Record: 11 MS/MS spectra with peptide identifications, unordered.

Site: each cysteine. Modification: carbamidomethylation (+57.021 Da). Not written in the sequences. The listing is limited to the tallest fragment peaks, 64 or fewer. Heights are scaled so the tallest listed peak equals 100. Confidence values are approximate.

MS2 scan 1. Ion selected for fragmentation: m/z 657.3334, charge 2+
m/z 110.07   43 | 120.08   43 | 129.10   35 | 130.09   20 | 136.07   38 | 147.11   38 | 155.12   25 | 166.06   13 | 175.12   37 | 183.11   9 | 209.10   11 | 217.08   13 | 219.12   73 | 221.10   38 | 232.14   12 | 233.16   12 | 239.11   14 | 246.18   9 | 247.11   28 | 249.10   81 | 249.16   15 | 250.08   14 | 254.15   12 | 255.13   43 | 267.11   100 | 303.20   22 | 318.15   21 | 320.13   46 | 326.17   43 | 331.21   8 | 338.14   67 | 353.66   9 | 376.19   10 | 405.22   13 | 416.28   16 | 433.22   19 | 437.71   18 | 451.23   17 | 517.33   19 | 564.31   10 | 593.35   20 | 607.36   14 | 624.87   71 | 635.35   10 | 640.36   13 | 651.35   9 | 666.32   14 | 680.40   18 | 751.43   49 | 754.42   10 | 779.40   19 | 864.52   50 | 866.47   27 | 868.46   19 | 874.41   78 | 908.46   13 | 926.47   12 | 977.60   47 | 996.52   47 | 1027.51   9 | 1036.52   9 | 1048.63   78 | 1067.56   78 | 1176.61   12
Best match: M(ox)VAGANFYIVGR [probable]
PTMs: oxidation on M1
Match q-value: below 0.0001
Source protein: Bifunctional 3'-phosphoadenosine 5'-phosphosulfate synthase 1 (PAPSS1, O43252)
Location: 511-522
Organism: Homo sapiens
Residues whose order the peaks leave open: M1-V2, G4-A5, Y8-I9
Annotation: 175.12 y1, 232.14 y2, 331.21 y3, 607.36 y5, 754.42 y6, 868.46 y7, 996.52 y9, 1067.56 y10, 247.11 b2, 318.15 b3, 183.11 b2-CH4SO, 254.15 b3-CH4SO, 219.12 a2, 120.08 immonium F, 136.07 immonium Y

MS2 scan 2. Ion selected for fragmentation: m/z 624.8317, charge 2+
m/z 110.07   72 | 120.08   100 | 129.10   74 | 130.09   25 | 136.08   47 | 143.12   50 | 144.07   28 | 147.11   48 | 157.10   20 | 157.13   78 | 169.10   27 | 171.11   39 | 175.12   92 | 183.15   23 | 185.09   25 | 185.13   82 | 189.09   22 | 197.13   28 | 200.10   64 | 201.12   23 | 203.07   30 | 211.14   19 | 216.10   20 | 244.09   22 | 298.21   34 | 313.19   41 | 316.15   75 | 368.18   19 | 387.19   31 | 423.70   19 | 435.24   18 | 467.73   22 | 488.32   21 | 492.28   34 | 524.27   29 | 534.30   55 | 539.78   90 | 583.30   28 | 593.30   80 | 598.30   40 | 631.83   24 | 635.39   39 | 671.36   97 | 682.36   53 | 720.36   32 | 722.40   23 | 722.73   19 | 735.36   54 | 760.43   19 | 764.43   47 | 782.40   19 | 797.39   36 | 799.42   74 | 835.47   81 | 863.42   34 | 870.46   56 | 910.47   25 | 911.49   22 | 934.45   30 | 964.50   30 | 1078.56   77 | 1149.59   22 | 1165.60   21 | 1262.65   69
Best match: VANEAEFILSR [confident]
PTMs: none
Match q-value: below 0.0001
Source protein: Lipopolysaccharide-responsive and beige-like anchor protein (LRBA, P50851)
Location: 1895-1905
Organism: Homo sapiens
Residues whose order the peaks leave open: I8-S10
Annotation: 175.12 y1, 488.32 y4, 635.39 y5, 764.43 y6, 835.47 y7, 964.50 y8, 1078.56 y9, 539.78 y9++, 1149.59 y10, 171.11 b2, 143.12 a2, 120.08 immonium F

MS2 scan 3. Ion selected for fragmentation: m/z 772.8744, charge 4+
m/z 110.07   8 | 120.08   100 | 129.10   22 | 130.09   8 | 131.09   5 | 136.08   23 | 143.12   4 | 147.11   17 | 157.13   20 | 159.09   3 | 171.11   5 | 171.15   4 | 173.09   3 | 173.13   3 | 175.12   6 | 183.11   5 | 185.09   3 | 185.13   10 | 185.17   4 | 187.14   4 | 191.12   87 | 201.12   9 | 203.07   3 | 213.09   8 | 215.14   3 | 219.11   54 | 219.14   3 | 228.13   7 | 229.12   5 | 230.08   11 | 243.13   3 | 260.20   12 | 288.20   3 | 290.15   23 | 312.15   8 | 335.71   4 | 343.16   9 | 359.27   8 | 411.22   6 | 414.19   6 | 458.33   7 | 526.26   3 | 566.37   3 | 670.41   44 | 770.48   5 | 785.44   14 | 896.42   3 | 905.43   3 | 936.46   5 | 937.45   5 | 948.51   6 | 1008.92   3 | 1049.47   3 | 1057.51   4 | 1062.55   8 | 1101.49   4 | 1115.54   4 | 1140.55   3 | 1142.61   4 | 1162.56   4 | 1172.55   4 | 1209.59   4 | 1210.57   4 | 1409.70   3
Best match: AFALNDLDDYEKHFTVM(ox)NYDPDVVLK [probable]
PTMs: oxidation on M17
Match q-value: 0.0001
Source protein: Tubulin--tyrosine ligase-like protein 12 (TTLL12, Q14166)
Location: 499-524
Organism: Homo sapiens
Residues whose order the peaks leave open: A1-F2, L4-L7, Y10-F14, T15-V16, P21-D22
Annotation: 147.11 y1, 260.20 y2, 359.27 y3, 458.33 y4, 670.41 y6, 335.71 y6++, 785.44 y7, 948.51 y8, 1062.55 y9, 1209.59 y10, 1409.70 y12, 1057.51 y17++, 1172.55 y19++, 219.11 b2, 290.15 b3, 129.10 y1-H2O, 130.09 y1-NH3, 1140.55 y19-CH4SO++, 191.12 a2, 157.13 internal AL-CO, 173.13 internal TV-CO, 183.11 internal TV-H2O, 185.13 internal AL, 201.12 internal TV, 213.09 internal DP, 228.13 internal LN, 229.12 internal DL, 230.08 internal ND, 312.15 internal PDV, 343.16 internal LND, 110.07 immonium H, 120.08 immonium F, 136.08 immonium Y

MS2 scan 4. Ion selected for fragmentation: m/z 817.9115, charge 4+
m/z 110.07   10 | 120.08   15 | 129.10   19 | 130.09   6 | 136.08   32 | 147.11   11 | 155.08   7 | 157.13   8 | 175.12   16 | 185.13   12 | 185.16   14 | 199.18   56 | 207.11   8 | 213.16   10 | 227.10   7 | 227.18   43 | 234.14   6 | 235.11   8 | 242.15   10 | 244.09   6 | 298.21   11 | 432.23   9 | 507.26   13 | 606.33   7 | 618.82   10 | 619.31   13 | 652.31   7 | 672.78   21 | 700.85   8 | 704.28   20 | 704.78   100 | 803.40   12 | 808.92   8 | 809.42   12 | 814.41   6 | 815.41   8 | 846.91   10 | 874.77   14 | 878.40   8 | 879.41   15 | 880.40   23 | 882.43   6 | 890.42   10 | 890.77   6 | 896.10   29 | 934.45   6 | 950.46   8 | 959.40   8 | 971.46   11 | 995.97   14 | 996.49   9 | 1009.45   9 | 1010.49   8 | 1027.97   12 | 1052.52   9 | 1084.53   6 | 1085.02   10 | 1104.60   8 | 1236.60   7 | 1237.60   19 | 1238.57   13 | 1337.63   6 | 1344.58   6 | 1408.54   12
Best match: LLLQDPGNHLINM(ox)TSSTTLNLSADRDAGER [probable]
PTMs: oxidation on M13
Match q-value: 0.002
Source protein: Ubiquitin conjugation factor E4 A (UBE4A, Q14139)
Location: 142-171
Organism: Homo sapiens
Residues whose order the peaks leave open: L3-Q4, P6-L10, N12-T14, S16-D26, A27-E29
Annotation: 175.12 y1, 432.23 y4, 803.40 y15++, 846.91 y16++, 1027.97 y19++, 1084.53 y20++, 896.10 y25+++, 934.45 y26+++, 1052.52 y29+++, 227.18 b2, 995.97 y19-CH4SO++, 199.18 a2, 244.09 internal DAG, 110.07 immonium H

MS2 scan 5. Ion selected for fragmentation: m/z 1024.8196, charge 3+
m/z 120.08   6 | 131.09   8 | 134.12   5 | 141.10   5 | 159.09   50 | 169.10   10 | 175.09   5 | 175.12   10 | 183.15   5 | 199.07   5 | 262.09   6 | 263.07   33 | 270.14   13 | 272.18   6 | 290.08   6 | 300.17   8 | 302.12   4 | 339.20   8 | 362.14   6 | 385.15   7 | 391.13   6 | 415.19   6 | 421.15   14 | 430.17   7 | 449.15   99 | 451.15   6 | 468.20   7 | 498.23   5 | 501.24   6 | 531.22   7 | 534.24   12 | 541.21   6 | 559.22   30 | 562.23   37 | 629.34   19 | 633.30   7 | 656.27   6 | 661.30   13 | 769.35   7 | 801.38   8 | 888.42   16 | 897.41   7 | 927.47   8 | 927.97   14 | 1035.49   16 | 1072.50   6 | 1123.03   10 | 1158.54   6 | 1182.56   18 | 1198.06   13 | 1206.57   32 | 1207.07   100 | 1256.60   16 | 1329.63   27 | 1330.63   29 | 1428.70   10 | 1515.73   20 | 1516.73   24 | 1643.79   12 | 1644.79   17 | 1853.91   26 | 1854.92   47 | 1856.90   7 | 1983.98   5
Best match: M(ox)DWLVPATCEPIQSVFFFSGDKYYR [probable]
PTMs: oxidation on M1
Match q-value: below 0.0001
Source protein: Vitronectin (VTN, P04004)
Location: 422-446
Organism: Homo sapiens
Residues whose order the peaks leave open: M1-D2, P6-E10, P11-I12, G20-D21
Annotation: 175.12 y1, 501.24 y3, 629.34 y4, 801.38 y6, 888.42 y7, 1035.49 y8, 1182.56 y9, 1329.63 y10, 1428.70 y11, 1515.73 y12, 1643.79 y13, 1853.91 y15, 927.47 y15++, 1206.57 y20++, 263.07 b2, 449.15 b3, 562.23 b4, 661.30 b5, 1198.06 y20-NH3++, 199.07 b2-CH4SO, 385.15 b3-CH4SO, 421.15 a3, 534.24 a4, 633.30 a5, 141.10 internal PA-CO, 169.10 internal PA, 262.09 internal TC, 270.14 internal PAT, 272.18 internal WL-CO, 290.08 internal CE, 300.17 internal WL, 339.20 internal PIQ, 391.13 internal TCE, 415.19 internal DWL, 430.17 internal PATC, 559.22 internal PATCE, 656.27 internal PATCEP, 120.08 immonium F, 159.09 immonium W, 927.97 y15++ iso1, 1330.63 y10 iso1, 1516.73 y12 iso1, 1644.79 y13 iso1, 1854.92 y15 iso1

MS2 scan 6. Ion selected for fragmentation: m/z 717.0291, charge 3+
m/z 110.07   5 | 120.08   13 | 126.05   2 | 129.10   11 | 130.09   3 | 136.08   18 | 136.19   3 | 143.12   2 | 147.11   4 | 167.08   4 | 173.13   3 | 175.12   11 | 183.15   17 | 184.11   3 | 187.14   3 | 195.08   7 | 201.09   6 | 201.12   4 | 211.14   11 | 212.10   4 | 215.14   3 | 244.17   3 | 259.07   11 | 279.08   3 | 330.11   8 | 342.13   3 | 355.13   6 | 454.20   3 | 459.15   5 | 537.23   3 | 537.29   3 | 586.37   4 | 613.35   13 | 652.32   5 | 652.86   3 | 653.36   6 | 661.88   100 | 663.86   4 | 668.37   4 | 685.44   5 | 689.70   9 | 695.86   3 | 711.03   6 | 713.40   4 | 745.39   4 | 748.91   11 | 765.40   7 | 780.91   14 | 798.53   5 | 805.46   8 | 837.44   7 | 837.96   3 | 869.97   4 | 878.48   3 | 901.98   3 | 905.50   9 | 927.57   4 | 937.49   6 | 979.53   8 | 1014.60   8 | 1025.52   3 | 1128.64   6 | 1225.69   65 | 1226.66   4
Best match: QM(ox)AEIAVNAVLTVADM(ox)ERR [probable]
PTMs: oxidation on M2 and oxidation on M16
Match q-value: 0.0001
Source protein: T-complex protein 1 subunit epsilon (CCT5, P48643)
Location: 184-202
Organism: Homo sapiens
Residues whose order the peaks leave open: Q1-M2, E4-I5, N8-R18
Annotation: 175.12 y1, 695.86 y12++, 745.39 y13++, 780.91 y14++, 901.98 y16++, 937.49 y17++, 663.86 y12-CH4SO++, 748.91 y14-CH4SO++, 869.97 y16-CH4SO++, 905.50 y17-CH4SO++, 212.10 b2-CH4SO, 259.07 b2-NH3, 330.11 b3-NH3, 459.15 b4-NH3, 711.03 precursor-H2O+++

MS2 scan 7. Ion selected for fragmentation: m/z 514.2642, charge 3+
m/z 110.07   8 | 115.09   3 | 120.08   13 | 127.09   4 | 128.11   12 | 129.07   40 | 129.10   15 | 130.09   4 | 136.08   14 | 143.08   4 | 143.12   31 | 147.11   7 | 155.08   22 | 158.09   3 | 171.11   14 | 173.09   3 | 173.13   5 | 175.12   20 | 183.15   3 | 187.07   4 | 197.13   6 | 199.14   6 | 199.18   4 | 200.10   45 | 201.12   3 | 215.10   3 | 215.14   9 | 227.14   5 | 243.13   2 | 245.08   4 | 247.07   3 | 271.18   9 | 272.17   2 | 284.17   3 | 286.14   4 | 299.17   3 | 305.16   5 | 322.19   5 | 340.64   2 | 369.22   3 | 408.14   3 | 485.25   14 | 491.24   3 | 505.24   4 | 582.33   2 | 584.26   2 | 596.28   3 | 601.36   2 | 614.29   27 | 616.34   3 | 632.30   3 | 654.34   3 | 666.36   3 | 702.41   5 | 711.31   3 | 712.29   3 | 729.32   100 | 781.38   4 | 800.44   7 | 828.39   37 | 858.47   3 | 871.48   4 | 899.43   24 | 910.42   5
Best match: QPDM(ox)THLTELALR [probable]
PTMs: oxidation on M4
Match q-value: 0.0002
Source protein: VPS35 endosomal protein-sorting factor-like (VPS35L, Q7Z3J2)
Location: 944-956
Organism: Homo sapiens
Residues whose order the peaks leave open: Q1-L7, E9-L12
Annotation: 175.12 y1, 601.36 y5, 702.41 y6, 158.09 y1-NH3, 271.18 y2-NH3, 110.07 immonium H

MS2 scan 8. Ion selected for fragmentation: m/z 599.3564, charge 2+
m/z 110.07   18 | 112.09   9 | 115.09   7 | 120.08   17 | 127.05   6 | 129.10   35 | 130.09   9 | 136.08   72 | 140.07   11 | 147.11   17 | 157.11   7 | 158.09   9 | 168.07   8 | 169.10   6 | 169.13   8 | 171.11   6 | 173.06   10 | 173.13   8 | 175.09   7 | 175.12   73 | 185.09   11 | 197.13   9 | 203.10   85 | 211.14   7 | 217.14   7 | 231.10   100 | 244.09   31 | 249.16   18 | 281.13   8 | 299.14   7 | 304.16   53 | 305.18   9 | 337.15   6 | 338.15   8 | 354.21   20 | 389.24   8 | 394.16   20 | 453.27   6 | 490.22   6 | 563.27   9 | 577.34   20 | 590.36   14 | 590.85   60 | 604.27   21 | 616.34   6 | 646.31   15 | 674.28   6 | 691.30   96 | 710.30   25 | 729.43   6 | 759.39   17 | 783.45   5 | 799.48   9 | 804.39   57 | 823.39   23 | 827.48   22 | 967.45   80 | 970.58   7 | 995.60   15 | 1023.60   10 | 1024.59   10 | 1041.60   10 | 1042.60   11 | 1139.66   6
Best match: RALQLSGTPVR [confident]
PTMs: none
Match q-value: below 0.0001
Source protein: Serine protease HTRA3 (HTRA3, P83110)
Location: 109-119
Organism: Homo sapiens
Residues whose order the peaks leave open: L3-Q4, S6-T8, P9-V10
Annotation: 175.12 y1, 616.34 y6, 729.43 y7, 970.58 y9, 1041.60 y10, 827.48 b8, 1023.60 b10, 157.11 y1-H2O, 158.09 y1-NH3, 354.21 y3-NH3, 1024.59 y10-NH3, 799.48 a8, 995.60 a10, 590.36 precursor-H2O++, 590.85 precursor-NH3++, 112.09 immonium R-NH3, 1042.60 y10 iso1

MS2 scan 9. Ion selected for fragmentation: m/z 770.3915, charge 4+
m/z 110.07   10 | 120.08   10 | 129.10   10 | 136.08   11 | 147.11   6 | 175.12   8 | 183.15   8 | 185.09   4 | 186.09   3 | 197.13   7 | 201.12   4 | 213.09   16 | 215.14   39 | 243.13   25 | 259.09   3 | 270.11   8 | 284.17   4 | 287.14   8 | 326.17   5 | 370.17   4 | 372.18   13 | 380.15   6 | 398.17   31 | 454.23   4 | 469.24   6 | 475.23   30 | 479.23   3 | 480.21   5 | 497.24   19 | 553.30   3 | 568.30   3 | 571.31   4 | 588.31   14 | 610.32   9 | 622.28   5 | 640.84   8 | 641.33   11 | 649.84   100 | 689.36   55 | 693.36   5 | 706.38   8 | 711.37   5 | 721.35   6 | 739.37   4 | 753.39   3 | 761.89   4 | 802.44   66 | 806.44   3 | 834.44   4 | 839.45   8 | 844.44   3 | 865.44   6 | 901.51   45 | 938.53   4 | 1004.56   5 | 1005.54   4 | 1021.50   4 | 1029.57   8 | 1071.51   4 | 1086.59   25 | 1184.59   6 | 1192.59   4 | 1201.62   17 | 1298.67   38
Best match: IEEIPLDQVDIDKENEM(ox)LVTVAHFHK [probable]
PTMs: oxidation on M17
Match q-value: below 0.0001
Source protein: Ubiquitin carboxyl-terminal hydrolase 7 (USP7, Q93009)
Location: 972-997
Organism: Homo sapiens
Residues whose order the peaks leave open: I1-E2, P5-L6, D7-V9, D10-L18, T20-A22, H23-F24
Annotation: 147.11 y1, 284.17 y2, 568.30 y4, 839.45 y7, 938.53 y8, 1021.50 y17++, 1192.59 y20++, 865.44 y22+++, 243.13 b2, 372.18 b3, 129.10 y1-H2O, 215.14 a2, 110.07 immonium H, 120.08 immonium F

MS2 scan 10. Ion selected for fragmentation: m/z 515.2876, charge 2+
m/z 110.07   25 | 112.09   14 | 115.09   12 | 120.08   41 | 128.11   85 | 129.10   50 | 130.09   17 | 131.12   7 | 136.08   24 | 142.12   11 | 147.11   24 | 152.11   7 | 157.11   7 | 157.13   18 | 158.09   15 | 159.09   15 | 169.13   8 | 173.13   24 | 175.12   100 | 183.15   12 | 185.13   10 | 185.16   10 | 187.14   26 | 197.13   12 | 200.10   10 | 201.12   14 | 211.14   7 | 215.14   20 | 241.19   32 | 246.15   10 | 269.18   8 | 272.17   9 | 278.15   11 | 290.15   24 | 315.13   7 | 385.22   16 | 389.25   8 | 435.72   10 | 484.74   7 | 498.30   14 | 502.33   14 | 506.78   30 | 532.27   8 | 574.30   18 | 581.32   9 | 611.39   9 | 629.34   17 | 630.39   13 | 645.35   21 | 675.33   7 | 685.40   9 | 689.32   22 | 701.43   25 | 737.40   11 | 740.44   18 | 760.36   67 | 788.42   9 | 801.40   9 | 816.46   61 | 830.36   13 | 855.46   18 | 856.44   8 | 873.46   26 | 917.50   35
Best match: QKQIDEIR [probable]
PTMs: none
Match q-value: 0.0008
Source protein: DNA repair protein RAD50 (RAD50, Q92878)
Location: 426-433
Organism: Homo sapiens
Residues whose order the peaks leave open: Q1-Q3, D5-I7
Annotation: 175.12 y1, 532.27 y4, 645.35 y5, 385.22 b3, 498.30 b4, 855.46 b7, 157.11 y1-H2O, 158.09 y1-NH3, 506.78 precursor-NH3++, 112.09 immonium R-NH3

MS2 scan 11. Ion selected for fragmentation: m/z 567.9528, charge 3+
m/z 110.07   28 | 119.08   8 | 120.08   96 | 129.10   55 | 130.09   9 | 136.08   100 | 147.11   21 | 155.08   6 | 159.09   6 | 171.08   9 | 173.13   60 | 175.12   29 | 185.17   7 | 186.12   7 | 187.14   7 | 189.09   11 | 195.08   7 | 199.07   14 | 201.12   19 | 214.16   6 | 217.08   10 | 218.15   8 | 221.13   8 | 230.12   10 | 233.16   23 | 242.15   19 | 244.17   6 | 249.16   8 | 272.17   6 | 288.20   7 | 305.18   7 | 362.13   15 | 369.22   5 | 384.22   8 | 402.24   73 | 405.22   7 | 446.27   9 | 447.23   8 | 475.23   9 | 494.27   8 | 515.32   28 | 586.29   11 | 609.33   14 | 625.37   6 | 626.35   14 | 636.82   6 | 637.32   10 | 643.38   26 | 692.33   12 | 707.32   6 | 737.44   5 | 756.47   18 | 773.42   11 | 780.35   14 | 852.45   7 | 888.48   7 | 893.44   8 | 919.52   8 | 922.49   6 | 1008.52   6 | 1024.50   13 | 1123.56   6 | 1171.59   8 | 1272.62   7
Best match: SLTQTFGDDKYSLAR [confident]
PTMs: none
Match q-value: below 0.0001
Source protein: DIS3-like exonuclease 2 (DIS3L2, Q8IYB7)
Location: 643-657
Organism: Homo sapiens
Residues whose order the peaks leave open: S1-L2, T3-Q4, G7-D8, S12-A14
Annotation: 175.12 y1, 446.27 y4, 609.33 y5, 737.44 y6, 369.22 y6++, 852.45 y7, 1024.50 y9, 1171.59 y10, 586.29 y10++, 1272.62 y11, 636.82 y11++, 201.12 b2, 692.33 y12-NH3++, 173.13 a2, 120.08 immonium F, 136.08 immonium Y, 637.32 y11++ iso1

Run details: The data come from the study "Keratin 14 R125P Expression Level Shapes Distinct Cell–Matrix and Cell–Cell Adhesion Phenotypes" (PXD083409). In terms of species, the sample is from Homo sapiens. The study asks how the expression level of the dominant keratin 14 R125P mutation, which causes epidermolysis bullosa simplex, reshapes the adhesome and matrisome. Integrin adhesion complexes were isolated from isogenic human keratinocyte lines expressing defined ratios of wild-type and mutant K14 and quantified by label-free spectral-count proteomics. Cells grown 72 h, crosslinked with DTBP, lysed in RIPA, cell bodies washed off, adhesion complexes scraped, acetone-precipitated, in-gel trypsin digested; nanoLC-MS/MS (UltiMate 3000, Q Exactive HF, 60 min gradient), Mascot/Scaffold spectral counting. Conditions of this sample: material: integrin adhesion complexes from keratinocytes; time: 72 h culture; extract: DTBP-crosslinked integrin adhesion complex isolation, in-gel trypsin digestion. Protein digestion was performed with trypsin. Instrument = Q Exactive HF.